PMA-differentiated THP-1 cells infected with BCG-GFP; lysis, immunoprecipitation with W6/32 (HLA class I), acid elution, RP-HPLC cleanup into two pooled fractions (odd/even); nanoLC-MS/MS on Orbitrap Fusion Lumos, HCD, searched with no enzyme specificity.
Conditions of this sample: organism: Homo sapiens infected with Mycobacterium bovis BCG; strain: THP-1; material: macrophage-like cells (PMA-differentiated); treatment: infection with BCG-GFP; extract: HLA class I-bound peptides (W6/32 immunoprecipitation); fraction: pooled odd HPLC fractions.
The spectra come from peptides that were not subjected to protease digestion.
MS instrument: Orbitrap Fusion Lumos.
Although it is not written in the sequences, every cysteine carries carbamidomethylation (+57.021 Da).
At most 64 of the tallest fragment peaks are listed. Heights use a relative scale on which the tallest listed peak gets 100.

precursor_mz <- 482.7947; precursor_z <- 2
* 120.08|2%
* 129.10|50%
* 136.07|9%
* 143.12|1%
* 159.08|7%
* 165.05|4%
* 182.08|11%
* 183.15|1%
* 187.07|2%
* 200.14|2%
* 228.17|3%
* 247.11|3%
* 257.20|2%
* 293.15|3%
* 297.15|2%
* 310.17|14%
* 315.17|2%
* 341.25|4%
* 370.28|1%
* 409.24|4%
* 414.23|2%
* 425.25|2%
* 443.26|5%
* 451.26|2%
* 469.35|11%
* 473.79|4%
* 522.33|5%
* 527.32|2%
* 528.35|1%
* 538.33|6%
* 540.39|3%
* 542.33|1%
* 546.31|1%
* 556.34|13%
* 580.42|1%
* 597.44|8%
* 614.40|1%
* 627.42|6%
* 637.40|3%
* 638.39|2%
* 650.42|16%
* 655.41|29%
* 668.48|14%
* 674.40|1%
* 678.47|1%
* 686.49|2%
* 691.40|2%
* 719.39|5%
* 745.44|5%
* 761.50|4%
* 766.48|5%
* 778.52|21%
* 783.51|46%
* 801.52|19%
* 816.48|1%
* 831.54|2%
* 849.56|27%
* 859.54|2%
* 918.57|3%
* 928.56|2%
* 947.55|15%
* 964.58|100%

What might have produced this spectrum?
{"DAKKLVKY": 0.99}

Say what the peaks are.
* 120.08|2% [?]
* 129.10|50% [?]
* 136.07|9% [imm Y]
* 143.12|1% [?]
* 159.08|7% [a2]
* 165.05|4% [?]
* 182.08|11% [y1]
* 183.15|1% [?]
* 187.07|2% [b2]
* 200.14|2% [AK internal]
* 228.17|3% [VK internal]
* 247.11|3% [?]
* 257.20|2% [KK internal]
* 293.15|3% [y2-NH3]
* 297.15|2% [b3-H2O]
* 310.17|14% [y2]
* 315.17|2% [b3]
* 341.25|4% [KLV internal]
* 370.28|1% [KKL internal]
* 409.24|4% [y3]
* 414.23|2% [?]
* 425.25|2% [b4-H2O]
* 443.26|5% [b4]
* 451.26|2% [?]
* 469.35|11% [KKLV internal]
* 473.79|4% [precursor-H2O++]
* 522.33|5% [y4]
* 527.32|2% [?]
* 528.35|1% [?]
* 538.33|6% [b5-H2O]
* 540.39|3% [?]
* 542.33|1% [?]
* 546.31|1% [?]
* 556.34|13% [b5]
* 580.42|1% [?]
* 597.44|8% [?]
* 614.40|1% [?]
* 627.42|6% [a6]
* 637.40|3% [b6-H2O]
* 638.39|2% [b6-NH3]
* 650.42|16% [y5]
* 655.41|29% [b6]
* 668.48|14% [?]
* 674.40|1% [?]
* 678.47|1% [?]
* 686.49|2% [?]
* 691.40|2% [?]
* 719.39|5% [?]
* 745.44|5% [?]
* 761.50|4% [y6-NH3]
* 766.48|5% [b7-NH3]
* 778.52|21% [y6]
* 783.51|46% [b7]
* 801.52|19% [?]
* 816.48|1% [?]
* 831.54|2% [?]
* 849.56|27% [y7]
* 859.54|2% [?]
* 918.57|3% [?]
* 928.56|2% [?]
* 947.55|15% [?]
* 964.58|100% [precursor]

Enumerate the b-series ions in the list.
b2, b3, b4, b5, b6 and b7.

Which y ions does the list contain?
y1, y2, y3, y4, y5, y6 and y7.